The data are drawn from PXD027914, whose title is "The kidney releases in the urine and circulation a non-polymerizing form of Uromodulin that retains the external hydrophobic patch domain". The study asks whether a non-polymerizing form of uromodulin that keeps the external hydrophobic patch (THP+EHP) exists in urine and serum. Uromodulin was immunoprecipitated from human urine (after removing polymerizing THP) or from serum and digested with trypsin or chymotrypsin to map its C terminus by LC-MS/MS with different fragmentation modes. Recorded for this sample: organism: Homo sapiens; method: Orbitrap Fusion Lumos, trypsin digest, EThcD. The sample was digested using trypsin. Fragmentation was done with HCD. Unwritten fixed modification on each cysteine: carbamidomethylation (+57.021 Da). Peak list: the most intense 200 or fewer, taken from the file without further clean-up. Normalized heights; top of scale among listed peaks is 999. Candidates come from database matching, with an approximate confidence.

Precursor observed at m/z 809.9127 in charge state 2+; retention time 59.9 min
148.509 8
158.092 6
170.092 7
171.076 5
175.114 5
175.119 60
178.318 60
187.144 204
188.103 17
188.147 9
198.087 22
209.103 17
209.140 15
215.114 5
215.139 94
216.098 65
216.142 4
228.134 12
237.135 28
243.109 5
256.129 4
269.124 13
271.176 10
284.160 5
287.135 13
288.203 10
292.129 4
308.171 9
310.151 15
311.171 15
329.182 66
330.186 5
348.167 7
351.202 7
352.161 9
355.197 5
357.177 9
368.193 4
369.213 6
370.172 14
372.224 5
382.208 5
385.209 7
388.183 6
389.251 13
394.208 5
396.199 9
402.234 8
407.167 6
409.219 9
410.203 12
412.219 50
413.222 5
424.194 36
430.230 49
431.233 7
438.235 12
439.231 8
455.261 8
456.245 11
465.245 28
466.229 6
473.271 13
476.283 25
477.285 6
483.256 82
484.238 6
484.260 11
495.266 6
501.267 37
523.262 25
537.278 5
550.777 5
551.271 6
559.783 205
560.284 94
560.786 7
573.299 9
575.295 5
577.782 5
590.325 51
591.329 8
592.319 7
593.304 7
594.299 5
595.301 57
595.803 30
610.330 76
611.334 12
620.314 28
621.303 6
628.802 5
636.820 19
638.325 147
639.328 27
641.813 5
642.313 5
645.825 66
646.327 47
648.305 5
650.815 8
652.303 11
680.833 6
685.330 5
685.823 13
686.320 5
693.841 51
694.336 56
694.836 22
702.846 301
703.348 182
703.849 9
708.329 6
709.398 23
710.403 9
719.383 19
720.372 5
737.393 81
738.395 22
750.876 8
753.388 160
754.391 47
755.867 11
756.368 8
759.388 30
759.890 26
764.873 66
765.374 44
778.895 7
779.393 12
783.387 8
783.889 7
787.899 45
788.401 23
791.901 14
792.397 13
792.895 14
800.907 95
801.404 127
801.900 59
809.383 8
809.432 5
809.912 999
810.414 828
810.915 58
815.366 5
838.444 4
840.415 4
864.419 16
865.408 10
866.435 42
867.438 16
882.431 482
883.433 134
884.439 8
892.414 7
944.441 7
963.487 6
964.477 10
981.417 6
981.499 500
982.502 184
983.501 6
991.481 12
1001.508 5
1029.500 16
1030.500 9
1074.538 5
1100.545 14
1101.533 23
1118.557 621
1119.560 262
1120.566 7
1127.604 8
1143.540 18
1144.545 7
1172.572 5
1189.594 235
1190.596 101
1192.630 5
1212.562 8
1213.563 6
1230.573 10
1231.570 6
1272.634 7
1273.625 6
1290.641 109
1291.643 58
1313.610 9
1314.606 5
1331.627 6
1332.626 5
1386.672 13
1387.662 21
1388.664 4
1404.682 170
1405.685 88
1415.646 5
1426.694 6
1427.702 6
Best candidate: TINTAHVEYNSTIR, probability 99%
Modified residues: none | Calculated monoisotopic mass: 1617.8111 Da | Mass error: -0.1 ppm | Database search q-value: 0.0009 | Measured neutral mass: 1617.811 Da | Cleavage: one end was not made by the enzyme | Residues the ladder does not order: none
Ion assignments:
y_1-NH3 158.092
y_1 175.119
a_2 187.144
NT-CO internal 188.103
a_2 13C 188.147
NT-H2O internal 198.087
AH internal 209.103
HV-CO internal 209.140
b_2 215.139
NT internal 216.098
b_2 13C 216.142
IN internal 228.134
HV internal 237.135
NTA-H2O internal 269.124
y_2-NH3 271.176
NTA internal 287.135
y_2 288.203
AHV internal 308.171
TAH internal 310.151
b_3-H2O 311.171
b_3 329.182
b_3 13C 330.186
y_3-NH3 372.224
y_3 389.251
a_4 402.234
TAHV internal 409.219
b_4-H2O 412.219
b_4-H2O 13C 413.222
NTAH internal 424.194
b_4 430.230
b_4 13C 431.233
a_5 473.271
y_4 476.283
y_4 13C 477.285
b_5-H2O 483.256
b_5-NH3 484.238
b_5-H2O 13C 484.260
b_5 501.267
y_9-H2O^2+ 550.777
y_9-NH3^2+ 551.271
y_9^2+ 559.783
y_9^2+ 13C 560.284
y_9^2+ 13C2 560.786
y_5-NH3 573.299
y_5 590.325
y_5 13C 591.329
y_10^2+ 595.301
y_10^2+ 13C 595.803
a_6 610.330
a_6 13C 611.334
b_6-H2O 620.314
b_6-NH3 621.303
y_11-H2O^2+ 636.820
b_6 638.325
b_6 13C 639.328
y_11^2+ 645.825
y_11^2+ 13C 646.327
y_12-H2O^2+ 693.841
y_12-NH3^2+ 694.336
y_12-NH3^2+ 13C 694.836
y_12^2+ 702.846
y_12^2+ 13C 703.348
y_12^2+ 13C2 703.849
a_7 709.398
a_7 13C 710.403
b_7-H2O 719.383
b_7-NH3 720.372
b_7 737.393
b_7 13C 738.395
y_13-NH3^2+ 750.876
y_6 753.388
y_6 13C 754.391
y_13^2+ 759.388
y_13^2+ 13C 759.890
precursor-H2O^2+ 800.907
precursor-NH3^2+ 801.404
precursor-NH3^2+ 13C 801.900
precursor^2+ 809.912
precursor^2+ 13C 810.414
precursor^2+ 13C2 810.915
a_8 838.444
y_7-H2O 864.419
y_7-NH3 865.408
b_8 866.435
b_8 13C 867.438
y_7 882.431
y_7 13C 883.433
y_7 13C2 884.439
y_8-H2O 963.487
y_8-NH3 964.477
y_8 981.499
y_8 13C 982.502
y_8 13C2 983.501
a_9 1001.508
b_9 1029.500
b_9 13C 1030.500
y_9-H2O 1100.545
y_9-NH3 1101.533
y_9 1118.557
y_9 13C 1119.560
y_9 13C2 1120.566
b_10 1143.540
b_10 13C 1144.545
y_10-NH3 1172.572
y_10 1189.594
y_10 13C 1190.596
b_11-H2O 1212.562
b_11-H2O 13C 1213.563
b_11 1230.573
b_11 13C 1231.570
y_11-H2O 1272.634
y_11 1290.641
y_11 13C 1291.643
b_12-H2O 1313.610
b_12-H2O 13C 1314.606
b_12 1331.627
b_12 13C 1332.626
y_12-H2O 1386.672
y_12-NH3 1387.662
y_12-NH3 13C 1388.664
y_12 1404.682
y_12 13C 1405.685
b_13-H2O 1426.694
b_13-H2O 13C 1427.702